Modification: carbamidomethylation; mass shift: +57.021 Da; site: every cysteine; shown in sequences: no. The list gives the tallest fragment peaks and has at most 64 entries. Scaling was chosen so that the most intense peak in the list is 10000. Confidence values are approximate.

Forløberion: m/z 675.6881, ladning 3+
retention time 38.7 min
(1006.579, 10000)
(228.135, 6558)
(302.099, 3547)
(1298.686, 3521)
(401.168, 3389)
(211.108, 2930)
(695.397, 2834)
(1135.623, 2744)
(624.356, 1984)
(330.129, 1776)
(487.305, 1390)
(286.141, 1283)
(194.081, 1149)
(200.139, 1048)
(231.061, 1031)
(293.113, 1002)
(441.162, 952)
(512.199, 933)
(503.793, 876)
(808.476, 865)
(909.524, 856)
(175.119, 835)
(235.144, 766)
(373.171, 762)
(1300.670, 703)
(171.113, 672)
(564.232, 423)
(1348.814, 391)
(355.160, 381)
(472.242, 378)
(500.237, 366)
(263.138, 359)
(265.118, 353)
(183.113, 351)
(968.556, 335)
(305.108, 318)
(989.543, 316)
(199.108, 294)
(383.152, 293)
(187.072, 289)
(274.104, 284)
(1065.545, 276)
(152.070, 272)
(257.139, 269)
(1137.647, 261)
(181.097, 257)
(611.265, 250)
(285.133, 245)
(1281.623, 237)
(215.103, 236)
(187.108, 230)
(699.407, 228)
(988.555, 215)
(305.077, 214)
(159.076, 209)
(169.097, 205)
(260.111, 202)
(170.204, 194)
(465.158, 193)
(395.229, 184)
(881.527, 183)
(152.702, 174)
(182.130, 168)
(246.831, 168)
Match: VQVDDAVYEPTIAHAQLR (99%)
Modified residues: none; Elemental formula: C89H141N25O29; Precursor mass error: +4.8 ppm; Backbone bonds with an ion: 10 of 17; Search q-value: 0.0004; Organism: Sordaria macrospora; Order not fixed by the main ion series: V1-Q2, V3-V7, A15-L17
Annotation: 175.119 = y1 | 487.305 = y4 | 624.356 = y5 | 695.397 = y6 | 808.476 = y7 | 909.524 = y8 | 1006.579 = y9 | 503.793 = y9++ | 1135.623 = y10 | 1298.686 = y11 | 228.135 = b2 | 988.555 = y9-H2O | 989.543 = y9-NH3 | 211.108 = b2-NH3 | 611.265 = b6-NH3 | 200.139 = a2 | 159.076 = DA-CO internal | 171.113 = AV internal | 181.097 = PT-H2O internal | 187.072 = DA internal | 187.108 = VD-CO internal | 199.108 = PT internal | 215.103 = VD internal | 231.061 = DD internal | 235.144 = VY-CO internal | 263.138 = VY internal | 265.118 = YE-CO internal | 286.141 = DAV internal | 293.113 = YE internal | 302.099 = DDA internal | 330.129 = VDD internal | 401.168 = VDDA internal

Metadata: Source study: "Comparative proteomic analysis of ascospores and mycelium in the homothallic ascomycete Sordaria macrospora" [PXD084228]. Taxonomy: Sordaria macrospora. The sample: genotype: wild type; medium: SWG medium. The sample was digested using trypsin. Run on Q Exactive HF, fragmented with HCD.